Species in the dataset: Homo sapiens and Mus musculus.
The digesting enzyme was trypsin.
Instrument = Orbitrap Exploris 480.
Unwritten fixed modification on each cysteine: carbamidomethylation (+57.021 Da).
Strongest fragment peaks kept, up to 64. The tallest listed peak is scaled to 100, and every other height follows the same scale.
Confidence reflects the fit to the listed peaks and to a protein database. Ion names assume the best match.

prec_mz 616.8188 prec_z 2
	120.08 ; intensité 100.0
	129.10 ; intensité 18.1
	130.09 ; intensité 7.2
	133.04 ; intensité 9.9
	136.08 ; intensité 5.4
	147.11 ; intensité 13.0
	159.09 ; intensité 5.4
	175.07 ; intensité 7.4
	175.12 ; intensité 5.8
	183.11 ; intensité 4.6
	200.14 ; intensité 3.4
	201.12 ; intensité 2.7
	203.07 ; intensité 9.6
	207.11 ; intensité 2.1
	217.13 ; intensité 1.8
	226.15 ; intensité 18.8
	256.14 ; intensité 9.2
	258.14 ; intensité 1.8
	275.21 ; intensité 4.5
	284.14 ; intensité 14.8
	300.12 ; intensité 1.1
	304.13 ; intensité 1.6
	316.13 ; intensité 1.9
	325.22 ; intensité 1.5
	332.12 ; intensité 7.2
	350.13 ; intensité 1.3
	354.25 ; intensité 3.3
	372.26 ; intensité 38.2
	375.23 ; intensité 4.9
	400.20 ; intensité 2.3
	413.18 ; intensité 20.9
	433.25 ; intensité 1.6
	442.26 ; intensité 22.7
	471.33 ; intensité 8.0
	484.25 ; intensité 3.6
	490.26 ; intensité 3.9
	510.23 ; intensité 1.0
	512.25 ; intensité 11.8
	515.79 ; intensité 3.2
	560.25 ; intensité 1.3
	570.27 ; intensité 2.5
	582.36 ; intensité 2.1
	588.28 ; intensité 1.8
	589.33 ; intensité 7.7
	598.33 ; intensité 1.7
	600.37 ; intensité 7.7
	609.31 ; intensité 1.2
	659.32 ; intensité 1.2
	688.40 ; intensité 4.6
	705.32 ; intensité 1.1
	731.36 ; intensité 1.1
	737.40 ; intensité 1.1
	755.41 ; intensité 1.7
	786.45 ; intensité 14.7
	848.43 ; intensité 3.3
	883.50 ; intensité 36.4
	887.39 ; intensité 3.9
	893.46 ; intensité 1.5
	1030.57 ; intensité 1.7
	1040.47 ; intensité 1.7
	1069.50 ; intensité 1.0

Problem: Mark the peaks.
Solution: 120.08 -> immonium F, 129.10 -> y1-H2O, 130.09 -> y1-NH3, 147.11 -> y1, 159.09 -> immonium W, 175.07 -> a2, 203.07 -> b2, 226.15 -> int(PK), 256.14 -> int(PW-CO), 275.21 -> y2, 284.14 -> int(PW), 316.13 -> int(WE), 325.22 -> int(VPK), 332.12 -> b3-H2O, 350.13 -> b3, 354.25 -> y3-H2O, 372.26 -> y3, 413.18 -> int(PWE), 433.25 -> y7-H2O^2+, 442.26 -> y7^2+, 471.33 -> y4, 512.25 -> int(PWEV), 515.79 -> y8^2+, 560.25 -> int(FPWE), 582.36 -> y5-H2O, 600.37 -> y5, 609.31 -> int(PWEVP), 737.40 -> int(PWEVPK), 786.45 -> y6, 883.50 -> y7, 1030.57 -> y8, 1069.50 -> b9-NH3

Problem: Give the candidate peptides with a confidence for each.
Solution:
1. DSFPWEVPKK (confidence 0.99)

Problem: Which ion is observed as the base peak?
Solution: m/z 120.08 represents immonium F, namely the immonium ion of phenylalanine.